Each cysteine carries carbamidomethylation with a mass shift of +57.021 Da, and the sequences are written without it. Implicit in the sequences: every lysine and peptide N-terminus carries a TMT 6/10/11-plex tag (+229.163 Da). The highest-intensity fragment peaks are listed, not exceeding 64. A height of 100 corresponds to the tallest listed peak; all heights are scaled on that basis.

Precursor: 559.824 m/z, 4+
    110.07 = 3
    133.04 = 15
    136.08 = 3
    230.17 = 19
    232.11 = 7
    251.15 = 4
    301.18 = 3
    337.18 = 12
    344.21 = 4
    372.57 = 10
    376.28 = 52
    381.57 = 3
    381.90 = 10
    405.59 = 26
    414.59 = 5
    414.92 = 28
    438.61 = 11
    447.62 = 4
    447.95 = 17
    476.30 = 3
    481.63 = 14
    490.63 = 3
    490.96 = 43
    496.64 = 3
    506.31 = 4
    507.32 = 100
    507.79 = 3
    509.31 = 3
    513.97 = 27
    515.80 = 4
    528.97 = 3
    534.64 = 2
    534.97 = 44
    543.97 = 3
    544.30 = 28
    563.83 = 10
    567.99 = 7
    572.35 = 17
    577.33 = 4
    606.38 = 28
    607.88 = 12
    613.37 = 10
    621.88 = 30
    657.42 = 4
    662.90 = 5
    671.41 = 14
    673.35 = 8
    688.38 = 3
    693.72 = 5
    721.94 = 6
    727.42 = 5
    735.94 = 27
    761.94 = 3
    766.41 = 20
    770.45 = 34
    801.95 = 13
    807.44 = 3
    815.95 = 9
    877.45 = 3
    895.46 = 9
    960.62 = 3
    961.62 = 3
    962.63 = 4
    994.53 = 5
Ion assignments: y1+ +K = 376.28, y2+ +M = 507.32, y3+ +V = 606.38, y4+ +C = 766.41, y5+ +E = 895.46, y6+ +V = 994.53, b2++ +RD = 251.15, b4+ +GD = 673.35, b4++ = 337.18, b5++ +K = 515.80, b5+++ = 344.21, b6++ +L = 572.35, b6+++ = 381.90, b7++ +V = 621.88, b7+++ = 414.92, b8++ +V = 671.41, b8+++ = 447.95, b9++ +E = 735.94, b9+++ = 490.96, b10++ +C = 815.95, b10+++ = 544.30, b11+++ +V = 577.33, y5-H2O+ = 877.45, b6-NH3++ = 563.83, b7-NH3++ = 613.37, b8-NH3++ = 662.90, b9-NH3++ = 727.42, b10-NH3++ = 807.44, Imm-C(cam) = 133.04, whole tag = 230.17
Leading candidate: RDGDKLVVECVMK (near certain, 99%)
Formula: C88[13C]12H173N22[15N]3O27S2 | Monoisotopic mass: 2235.2688 Da | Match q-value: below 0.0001 | Protein: Fatty acid-binding protein, adipocyte (Fabp4, P04117) | Taxon: Mus musculus | Residues the ladder does not order: R1-D2, G3-D4

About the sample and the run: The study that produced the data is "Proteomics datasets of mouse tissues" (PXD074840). The sample was prepared from Mus musculus. enzyme=trypsin. The measurements used Orbitrap Exploris 240 as the mass spectrometer and HCD for fragmentation.